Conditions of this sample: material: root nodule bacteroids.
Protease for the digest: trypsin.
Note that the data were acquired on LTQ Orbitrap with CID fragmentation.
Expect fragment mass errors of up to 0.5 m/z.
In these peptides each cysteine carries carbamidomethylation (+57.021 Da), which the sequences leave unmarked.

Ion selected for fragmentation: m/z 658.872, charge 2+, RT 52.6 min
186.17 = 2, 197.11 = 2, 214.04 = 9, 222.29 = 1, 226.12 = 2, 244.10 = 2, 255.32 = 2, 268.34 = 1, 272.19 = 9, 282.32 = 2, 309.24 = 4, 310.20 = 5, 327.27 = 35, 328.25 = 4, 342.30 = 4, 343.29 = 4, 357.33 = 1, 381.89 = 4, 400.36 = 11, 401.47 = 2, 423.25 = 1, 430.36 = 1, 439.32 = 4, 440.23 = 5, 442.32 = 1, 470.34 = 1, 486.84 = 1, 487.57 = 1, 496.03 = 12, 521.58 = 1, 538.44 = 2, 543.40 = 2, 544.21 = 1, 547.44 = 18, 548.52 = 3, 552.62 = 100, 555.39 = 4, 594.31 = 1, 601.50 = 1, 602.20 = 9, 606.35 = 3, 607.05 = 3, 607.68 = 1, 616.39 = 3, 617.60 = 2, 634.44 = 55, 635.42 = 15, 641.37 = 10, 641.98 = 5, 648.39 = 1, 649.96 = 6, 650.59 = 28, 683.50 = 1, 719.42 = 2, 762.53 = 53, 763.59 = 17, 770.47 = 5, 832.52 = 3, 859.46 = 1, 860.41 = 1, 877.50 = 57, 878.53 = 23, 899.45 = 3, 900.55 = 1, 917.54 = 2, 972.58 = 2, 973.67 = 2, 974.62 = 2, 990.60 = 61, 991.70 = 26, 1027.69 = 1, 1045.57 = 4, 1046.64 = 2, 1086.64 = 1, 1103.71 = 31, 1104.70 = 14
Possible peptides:
#1 NVIIDKSFGAPR (99%)
Modifications: none; Chemical formula: C59H97N17O17; Calculated monoisotopic mass: 1315.7248 Da; Cleavages seen: 10 of 11; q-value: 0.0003
Assigned peaks:
mz,ion
186.17,a2
214.04,b2
272.19,y2
309.24,b3-H2O
310.20,b3-NH3
327.27,b3
342.30,b6^2+
343.29,y3
381.89,y7^2+
400.36,y4
401.47,y4 isotope
439.32,y8^2+
440.23,b4
496.03,y9^2+
547.44,y5
548.52,y5 isotope
552.62,y10^2+
555.39,b5
602.20,y11^2+
616.39,y6-H2O
634.44,y6
635.42,y6 isotope
649.96,precursor-H2O^2+
762.53,y7
763.59,y7 isotope
770.47,b7
877.50,y8
878.53,y8 isotope
899.45,b8-H2O
972.58,y9-H2O
974.62,b9
990.60,y9
991.70,y9 isotope
1045.57,b10
1046.64,b10 isotope
1103.71,y10
1104.70,y10 isotope